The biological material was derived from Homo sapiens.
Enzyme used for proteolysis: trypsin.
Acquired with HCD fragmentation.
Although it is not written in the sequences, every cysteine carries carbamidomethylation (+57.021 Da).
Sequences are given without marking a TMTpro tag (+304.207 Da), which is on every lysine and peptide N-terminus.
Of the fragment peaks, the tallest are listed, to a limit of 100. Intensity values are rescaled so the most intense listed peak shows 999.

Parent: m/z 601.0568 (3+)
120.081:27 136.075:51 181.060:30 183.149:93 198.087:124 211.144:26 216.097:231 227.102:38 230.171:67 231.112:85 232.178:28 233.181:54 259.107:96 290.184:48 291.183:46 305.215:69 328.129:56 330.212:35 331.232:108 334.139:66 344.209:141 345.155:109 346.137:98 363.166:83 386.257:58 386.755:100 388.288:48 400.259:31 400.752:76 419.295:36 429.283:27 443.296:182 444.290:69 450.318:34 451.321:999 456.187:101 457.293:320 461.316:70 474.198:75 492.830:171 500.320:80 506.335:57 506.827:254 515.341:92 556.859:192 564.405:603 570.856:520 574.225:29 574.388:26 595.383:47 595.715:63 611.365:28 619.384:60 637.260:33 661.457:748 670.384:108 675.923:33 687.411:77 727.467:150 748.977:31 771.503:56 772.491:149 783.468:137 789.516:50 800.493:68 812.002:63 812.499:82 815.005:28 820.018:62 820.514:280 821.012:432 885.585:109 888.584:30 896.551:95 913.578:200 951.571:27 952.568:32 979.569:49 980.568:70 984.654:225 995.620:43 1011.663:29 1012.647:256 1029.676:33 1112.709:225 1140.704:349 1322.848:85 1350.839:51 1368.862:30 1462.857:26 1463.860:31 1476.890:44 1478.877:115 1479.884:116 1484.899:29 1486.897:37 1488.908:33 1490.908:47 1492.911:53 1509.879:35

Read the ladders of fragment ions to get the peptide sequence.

Precursor m/z 601.0568 at 3+ works out to 1800.149 Da neutral mass.

y ladder as read from the C-terminus, with water plus a proton (19.018) as the base:
y1 451.321: +432.303 = K(+304.21)
y2 564.405: +113.084 = L/I
y3 661.457: +97.052 = P
y4 789.516: +128.059 = Q
y5 888.584: +99.068 = V
Last y ion to whole peptide (MH+): 912.57 = a stretch that the mass alone does not identify

The b ladder begins at 1.007 (a proton) and is read from the N-terminus:
b1 461.316: +460.309 = R with the terminal +304.21
b3 687.411: +226.095 = perhaps E + P (order unknown)
b4 800.493: +113.082 = L/I
b5 913.578: +113.085 = L/I
b6 1012.647: +99.069 = V
b7 1140.704: +128.057 = Q
b9 1350.839: +210.135 = perhaps L/I + P (order unknown)
Taking water and the last b ion from MH+ leaves 432.31 = K(+304.21)

The steps fix R<gap 226.095>LLVQPLK, where a mass stands for residues that they leave open. L is written for L/I.

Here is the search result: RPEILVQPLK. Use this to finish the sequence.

226.095 Da is PE, whose residues add up to 226.095.
Peptide mass: 1800.148 Da (calculated).

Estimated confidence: 0.99
Fragment ions:
183.149 int PL-CO
211.144 int PL
227.102 int PE
305.215 intact tag
331.232 y3^2+
344.209 b3^2+
400.752 b4^2+
451.321 y1
457.293 b5^2+
461.316 b1
506.827 b6^2+
564.405 y2
570.856 b7^2+
595.383 precursor-NH3^3+
595.715 precursor-NH3^3+ M+1
619.384 b8^2+
661.457 y3
670.384 b3-NH3
675.923 b9^2+
687.411 b3
771.503 y4-H2O
772.491 y4-NH3
783.468 b4-NH3
789.516 y4
800.493 b4
885.585 a5
888.584 y5
896.551 b5-NH3
913.578 b5
984.654 a6
995.620 b6-NH3
1012.647 b6
1112.709 a7
1140.704 b7
1322.848 y9-H2O
1350.839 b9